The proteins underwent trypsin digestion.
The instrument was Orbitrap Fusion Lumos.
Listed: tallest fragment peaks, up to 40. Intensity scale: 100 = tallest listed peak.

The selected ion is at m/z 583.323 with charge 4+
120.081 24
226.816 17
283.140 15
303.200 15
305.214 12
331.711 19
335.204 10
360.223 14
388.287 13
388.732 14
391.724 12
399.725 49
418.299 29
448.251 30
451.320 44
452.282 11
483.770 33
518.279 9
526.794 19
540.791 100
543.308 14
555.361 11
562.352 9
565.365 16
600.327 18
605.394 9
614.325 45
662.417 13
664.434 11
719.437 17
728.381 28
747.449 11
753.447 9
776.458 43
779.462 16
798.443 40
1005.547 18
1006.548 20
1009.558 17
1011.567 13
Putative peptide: (+304.21)-LHGGEPANFLDVGGGAT(-18.01)K(+304.21)
Conf.: highly likely, 85%
Also possible: another sequence or form (less likely, 15%)
Modifications: a TMTpro tag on the N-terminus, dehydration on T17 and a TMTpro tag on K18; Formula: C92[13C]14H166N24[15N]4O30; Monoisotopic mass: 2329.2676 Da; Explained intensity: 71%; Bond coverage: 14 of 17; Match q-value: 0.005; Order not shown by the fragments: L10-D11, A16-T17
Fragment assignments:
- y1, 451.320
- y3, 605.394
- y3^2, 303.200
- y4, 662.417
- y4^2, 331.711
- y5, 719.437
- y5^2, 360.223
- y6, 776.458
- y6^2, 388.732
- b1, 418.299
- b2, 555.361
- b4^2, 335.204
- b5, 798.443
- b5^2, 399.725
- b6^2, 448.251
- b7^2, 483.770
- b8^2, 540.791
- b9^2, 614.325
- b11^2, 728.381
- internal-PAN, 283.140
- imm F, 120.081
- cleaved tag, 305.214